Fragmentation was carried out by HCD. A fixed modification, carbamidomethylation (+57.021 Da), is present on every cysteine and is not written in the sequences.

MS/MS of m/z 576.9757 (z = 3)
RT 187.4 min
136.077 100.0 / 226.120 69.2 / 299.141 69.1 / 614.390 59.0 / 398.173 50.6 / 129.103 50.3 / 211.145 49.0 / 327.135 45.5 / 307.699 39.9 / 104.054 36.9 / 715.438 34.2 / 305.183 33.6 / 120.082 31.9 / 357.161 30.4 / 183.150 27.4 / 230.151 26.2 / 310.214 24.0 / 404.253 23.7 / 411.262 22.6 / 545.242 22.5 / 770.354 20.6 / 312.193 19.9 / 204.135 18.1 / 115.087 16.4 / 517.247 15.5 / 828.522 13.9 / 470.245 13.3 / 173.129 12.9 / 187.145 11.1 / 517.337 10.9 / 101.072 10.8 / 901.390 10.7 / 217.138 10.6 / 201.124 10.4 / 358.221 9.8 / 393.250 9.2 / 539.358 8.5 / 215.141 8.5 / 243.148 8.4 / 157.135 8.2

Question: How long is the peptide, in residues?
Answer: Residue count: 15.

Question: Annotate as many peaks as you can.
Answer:
- 204.135: y2+
- 305.183: y3+
- 404.253: y4+
- 517.337: y5+
- 614.390: y6+
- 307.699: y6++
- 715.438: y7+
- 358.221: y7++
- 828.522: y8+
- 327.135: b2+
- 398.173: b3+
- 545.242: b4+
- 770.354: b6+
- 901.390: b7+
- 299.141: a2+
- 517.247: a4+
- 173.129: int. VT-CO
- 183.150: int. PL-CO
- 187.145: int. IT-CO
- 201.124: int. VT
- 211.145: int. PL
- 215.141: int. IT
- 226.120: int. PQ
- 230.151: int. TK
- 310.214: int. PLV
- 312.193: int. ITP
- 357.161: int. PQM
- 411.262: int. TPLV
- 470.245: int. PQMI
- 539.358: int. PLVTK
- 101.072: imm(Q)
- 104.054: imm(M)
- 120.082: imm(F)
- 136.077: imm(Y)

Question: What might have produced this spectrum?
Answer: YYAFPQMITPLVTKG (near certain)

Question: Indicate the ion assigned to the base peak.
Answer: m/z: 136.077 | Ion: imm(Y) | Description: the immonium ion of tyrosine

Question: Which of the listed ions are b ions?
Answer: b2, b3, b4, b6 and b7.

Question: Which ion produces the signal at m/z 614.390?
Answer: The peak at m/z 614.390 comes from y6+, that is, the last 6 residues (PLVTKG), charge 1+.

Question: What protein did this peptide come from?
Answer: Guanidinoacetate N-methyltransferase (GAMT, Q14353), residues 222 to 236.